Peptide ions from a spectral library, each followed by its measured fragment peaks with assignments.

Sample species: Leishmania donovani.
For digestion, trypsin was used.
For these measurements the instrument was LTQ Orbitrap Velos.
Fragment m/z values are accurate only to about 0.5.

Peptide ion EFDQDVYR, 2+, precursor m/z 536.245
175.02 16 y1
181.04 11
231.10 2
233.19 2
244.02 7
246.13 2
249.13 3 a2
255.10 2
259.08 6 b2-H2O
261.08 2
275.04 10
277.09 4 b2
281.04 10
292.08 23
338.12 100 y2
341.06 3
348.15 2
371.17 4
374.04 11 b3-H2O
383.19 3
389.17 2
391.20 5
393.29 6
411.22 2
415.13 2
417.12 3
424.17 5
437.20 15 y3
452.18 11
457.21 3
460.22 3
471.20 3
484.25 2
500.18 5
502.12 9 b4-H2O
503.09 17 b4-NH3
506.30 2
509.26 2
551.16 3
552.28 35 y4
557.49 2
572.25 2
600.19 10
613.02 2
617.06 26
621.29 15
643.24 10
653.31 2
663.33 2 y5-NH3
670.32 5
672.23 2
680.35 7 y5
688.27 8
699.28 7
716.15 37
729.38 2
745.48 2
781.28 66
795.36 13 y6
827.51 8
858.49 2
879.30 8 b7-H2O
892.40 2
909.44 3
Match confidence: 99%

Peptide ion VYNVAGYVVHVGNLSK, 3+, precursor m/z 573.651
175.04 11
187.14 23
197.02 12
215.13 16
217.12 14
235.16 74 a2
245.08 10
246.14 13
262.14 50
263.14 70 b2
286.20 19
358.24 20
375.32 12
376.25 19
377.17 85 b3
379.35 10
389.29 12
392.29 10
404.28 19
427.31 10 y8^2+
431.32 27
442.19 28
448.21 46
458.34 13 b4-H2O
459.31 21 b4-NH3
460.35 31
471.22 19
474.34 37 b9-H2O^2+
476.25 100 b4
484.24 13
488.31 33
502.39 19
510.06 11
518.44 34 y5
520.30 14
529.25 10
530.32 41
537.41 26
543.44 16
546.42 10
547.40 47 b5
587.00 39 y11^2+
616.39 10
617.46 25 y6
622.57 42 y12^2+
669.50 71
671.50 47
675.45 10
686.38 12
689.47 14
729.03 94 y14^2+
737.07 13
742.28 13
754.52 25 y7
770.47 94
836.41 18
840.46 10
859.54 11
862.49 17
884.58 61
890.68 11
928.71 10
931.64 25
949.66 15
Match confidence: 99%

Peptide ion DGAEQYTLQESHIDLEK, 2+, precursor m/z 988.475
358.18 19
376.16 16
389.34 19 y3
439.16 10
477.40 11
504.32 44 y4
518.27 12
549.26 26
574.27 26
577.31 11
603.41 21
617.40 17 y5
618.57 15
646.33 11 b6-H2O
651.30 11
664.25 11 b6
677.33 24
695.42 11
730.45 10
754.52 30 y6
789.32 11
806.45 11
841.60 100 y7
860.47 21 b8-H2O
878.45 13 b8
889.41 13
908.54 10
925.58 11
935.58 35
937.67 13
952.56 48
963.37 12
1063.44 15
1081.73 56
1098.55 60 y9
1117.51 21 b10-H2O
1135.44 13 b10
1143.64 14
1211.61 38 y10
1213.56 10
1220.80 10
1234.58 10
1295.83 10 y11-NH3
1309.72 10
1312.76 90 y11
1326.70 10
1329.76 11
1341.73 25 b12-H2O
1357.69 15
1359.76 18 b12
1360.58 18 b12 isotope
1416.71 11
1444.70 10
1457.94 13
1472.81 40 b13
1475.91 36 y12
1492.61 10
1505.77 11
1550.71 11
1587.79 11 b14
1589.36 14
1603.77 28 y13
1829.84 20 b16
1830.85 10 b16 isotope
Match confidence: 99%